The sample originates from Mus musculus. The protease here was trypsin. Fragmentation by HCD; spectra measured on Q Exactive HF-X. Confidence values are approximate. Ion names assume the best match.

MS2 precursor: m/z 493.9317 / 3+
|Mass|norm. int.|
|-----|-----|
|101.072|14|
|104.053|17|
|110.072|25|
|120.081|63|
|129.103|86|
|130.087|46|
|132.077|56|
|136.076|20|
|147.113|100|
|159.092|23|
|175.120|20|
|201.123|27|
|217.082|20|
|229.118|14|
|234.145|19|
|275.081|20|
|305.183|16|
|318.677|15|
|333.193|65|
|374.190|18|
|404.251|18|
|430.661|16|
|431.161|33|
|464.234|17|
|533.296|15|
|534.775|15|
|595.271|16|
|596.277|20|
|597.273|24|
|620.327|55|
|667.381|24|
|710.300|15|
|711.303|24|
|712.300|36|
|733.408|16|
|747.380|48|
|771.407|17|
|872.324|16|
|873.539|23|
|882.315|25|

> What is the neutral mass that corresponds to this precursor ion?
Neutral mass: 1478.773 Da; formula: (m/z − 1.00728) × 3.

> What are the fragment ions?
y1 147.113, y2 234.145, y3 305.183, y4 404.251, y5 533.296, y6 620.327, y7 733.408, b6 747.380, b6++ 374.190, y1-H2O 129.103, y1-NH3 130.087, imm(Q) 101.072, imm(F) 120.081

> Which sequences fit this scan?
{"FLRDSQLSEVASK": "99%"}

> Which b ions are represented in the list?
b6.

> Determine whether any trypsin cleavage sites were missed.
The chain stayed uncut after R3, which makes 1.

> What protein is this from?
Nucleolar and coiled-body phosphoprotein 1 (Nolc1, E9Q5C9), residues 21 to 33.

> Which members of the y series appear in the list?
y1, y2, y3, y4, y5, y6 and y7.